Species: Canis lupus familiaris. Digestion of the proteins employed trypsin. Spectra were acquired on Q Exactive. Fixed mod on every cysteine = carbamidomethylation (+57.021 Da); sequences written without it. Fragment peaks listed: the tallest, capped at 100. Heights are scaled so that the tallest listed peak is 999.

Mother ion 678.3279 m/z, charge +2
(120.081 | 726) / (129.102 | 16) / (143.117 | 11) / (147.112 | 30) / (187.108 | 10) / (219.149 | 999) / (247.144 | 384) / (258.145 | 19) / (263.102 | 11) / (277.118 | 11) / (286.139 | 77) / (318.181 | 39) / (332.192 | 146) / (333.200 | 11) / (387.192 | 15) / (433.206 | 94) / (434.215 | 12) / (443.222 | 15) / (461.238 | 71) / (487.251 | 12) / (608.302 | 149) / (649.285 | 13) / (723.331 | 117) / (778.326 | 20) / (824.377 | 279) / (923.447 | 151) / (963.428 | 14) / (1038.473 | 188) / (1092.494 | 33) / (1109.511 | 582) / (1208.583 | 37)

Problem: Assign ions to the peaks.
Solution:
ion	m/z
y(1) +K	147.11
y(3) +GQ	332.19
y(4) +E	461.24
y(5) +F	608.30
y(6) +D	723.33
y(7) +T	824.38
y(8) +V	923.45
y(9) +D	1038.47
y(10) +A	1109.51
y(11) +V	1208.58
b(2) +FV	247.14
b(3) +A	318.18
b(4) +D	433.21
y(1)-H2O	129.10
y(2)-NH3	258.15
y(4)-H2O	443.22
y(10)-NH3	1092.49
a(2)	219.15
internal-DF	263.10
internal-FE	277.12
internal-VAD	286.14
imm(F)	120.08

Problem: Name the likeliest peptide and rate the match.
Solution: FVADVTDFEGQK (prob. 99%)

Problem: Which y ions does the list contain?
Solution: y1, y3, y4, y5, y6, y7, y8, y9, y10 and y11.

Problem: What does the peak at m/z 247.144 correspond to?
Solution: The m/z 247.144 peak is b(2), meaning the first 2 residues (FV), charge 1+.

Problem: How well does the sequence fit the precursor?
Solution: The calculated m/z is 678.3275, so the error is +0.6 ppm.